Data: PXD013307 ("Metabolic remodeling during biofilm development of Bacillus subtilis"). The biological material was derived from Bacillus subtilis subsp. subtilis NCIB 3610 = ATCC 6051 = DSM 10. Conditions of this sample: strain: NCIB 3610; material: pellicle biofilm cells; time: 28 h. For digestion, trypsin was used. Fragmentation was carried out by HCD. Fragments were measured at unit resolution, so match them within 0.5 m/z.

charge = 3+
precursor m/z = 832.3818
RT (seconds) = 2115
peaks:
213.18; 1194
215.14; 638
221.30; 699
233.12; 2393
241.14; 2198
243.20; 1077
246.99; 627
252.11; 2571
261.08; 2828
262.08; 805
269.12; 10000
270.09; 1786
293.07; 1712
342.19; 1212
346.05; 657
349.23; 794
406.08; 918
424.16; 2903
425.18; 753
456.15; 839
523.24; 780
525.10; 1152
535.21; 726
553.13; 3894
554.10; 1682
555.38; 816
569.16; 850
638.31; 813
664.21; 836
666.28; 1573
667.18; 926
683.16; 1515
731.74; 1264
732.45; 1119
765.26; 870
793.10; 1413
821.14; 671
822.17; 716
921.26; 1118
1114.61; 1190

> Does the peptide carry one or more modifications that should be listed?
Modifications to report: none.

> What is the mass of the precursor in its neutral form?
By the relation M = (m/z − 1.00728) × 3, M is 2494.124 Da.

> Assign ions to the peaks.
y3 (349.23) | y5 (535.21) | y6 (664.21) | y7 (793.10) | y8 (921.26) | y12^2 (683.16) | y12^3 (456.15) | b2 (269.12) | b6 (821.14) | a2 (241.14) | y15-H2O^3 or y10-NH3^2 (553.13) | y13^2 or b12^2 (731.74)

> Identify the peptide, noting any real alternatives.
{"MHPYYEIVPDESIKEEGESDK": "very strong"}

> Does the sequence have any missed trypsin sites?
The sequence shows 1: after K14.

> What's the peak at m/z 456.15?
The ion at m/z 456.15 is y12^3, corresponding to the last 12 residues (DESIKEEGESDK), charge 3+.